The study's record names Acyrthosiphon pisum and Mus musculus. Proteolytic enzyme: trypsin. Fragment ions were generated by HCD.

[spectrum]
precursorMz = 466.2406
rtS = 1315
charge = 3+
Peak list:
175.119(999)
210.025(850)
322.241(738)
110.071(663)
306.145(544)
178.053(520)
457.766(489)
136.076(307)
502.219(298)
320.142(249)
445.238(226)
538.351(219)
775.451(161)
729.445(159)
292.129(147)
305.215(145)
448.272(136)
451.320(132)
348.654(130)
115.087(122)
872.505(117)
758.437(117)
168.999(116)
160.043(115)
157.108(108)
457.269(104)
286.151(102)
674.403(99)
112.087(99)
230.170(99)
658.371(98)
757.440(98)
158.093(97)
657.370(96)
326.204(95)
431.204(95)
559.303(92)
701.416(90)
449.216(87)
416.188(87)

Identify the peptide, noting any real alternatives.
1. RAC[+57.0215]GGHGYSK[+304.2071], probability 0.99

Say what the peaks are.
y1 +K[+304.2071] (451.320), y2 +S (538.351), y3 +Y (701.416), y4 +G (758.437), b5 (502.219), b6^2+ +H (320.142), b7^2+ +G (348.654), immonium H (110.071), immonium R-NH3 (112.087), immonium Y (136.076), tag ion (305.215)

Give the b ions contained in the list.
b5, b6 and b7.

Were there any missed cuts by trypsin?
Cleavage did not occur after R1; the total is 1.